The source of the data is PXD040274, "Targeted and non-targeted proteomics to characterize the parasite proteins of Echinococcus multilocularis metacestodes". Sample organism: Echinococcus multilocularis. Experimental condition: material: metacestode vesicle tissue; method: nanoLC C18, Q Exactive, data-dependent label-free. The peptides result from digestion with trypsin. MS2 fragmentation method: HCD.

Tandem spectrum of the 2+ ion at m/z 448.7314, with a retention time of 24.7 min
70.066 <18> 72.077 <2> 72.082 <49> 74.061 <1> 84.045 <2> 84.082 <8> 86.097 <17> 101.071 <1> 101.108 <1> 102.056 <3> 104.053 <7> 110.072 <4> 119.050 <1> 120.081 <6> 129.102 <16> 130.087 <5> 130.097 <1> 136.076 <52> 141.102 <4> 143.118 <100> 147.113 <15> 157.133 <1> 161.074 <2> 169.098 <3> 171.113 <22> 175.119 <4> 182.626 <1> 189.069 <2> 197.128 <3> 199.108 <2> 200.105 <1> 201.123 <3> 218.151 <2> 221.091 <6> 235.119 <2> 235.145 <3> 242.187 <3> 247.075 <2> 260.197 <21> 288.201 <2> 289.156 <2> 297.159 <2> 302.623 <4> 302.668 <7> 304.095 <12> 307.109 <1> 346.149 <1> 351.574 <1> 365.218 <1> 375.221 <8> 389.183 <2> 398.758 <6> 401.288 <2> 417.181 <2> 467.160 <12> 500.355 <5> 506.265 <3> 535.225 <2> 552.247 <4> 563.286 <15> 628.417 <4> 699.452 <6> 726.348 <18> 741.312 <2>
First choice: AVYGMDLK
Confidence: 99%
PTMs: none
Formula: C40H65N9O12S
Calculated mass: 895.4473 Da
Intensity explained: 76%
Protein match: Annexin (EmuJ_000244000, A0A087W210)
Protein positions: 54-61
Species: Echinococcus multilocularis
Residues whose order the peaks leave open: A1-V2
Explained peaks: imm(V) 72.082 | imm(K-NH3) 84.082 | imm(L/I) 86.097 | imm(K) 101.108 | imm(M) 104.053 | y1-H2O 129.102 | y1-NH3 130.087 | imm(Y) 136.076 | a2 143.118 | y1 147.113 | GM-CO internal 161.074 | b2 171.113 | GM internal 189.069 | YG internal 221.091 | y2-H2O 242.187 | MD internal 247.075 | y2 260.197 | GMD internal 304.095 | y3 375.221 | GMDL internal 417.181 | YGMD internal 467.160 | y4 506.265 | y5 563.286 | y6 726.348
Probable co-eluting peptide: TPAQVLLR (2+, m/z 449.28): y1 175.119 | b2 199.108 | y2 288.201 | y3 401.288 | y4 500.355 | y5 628.417 | y6 699.452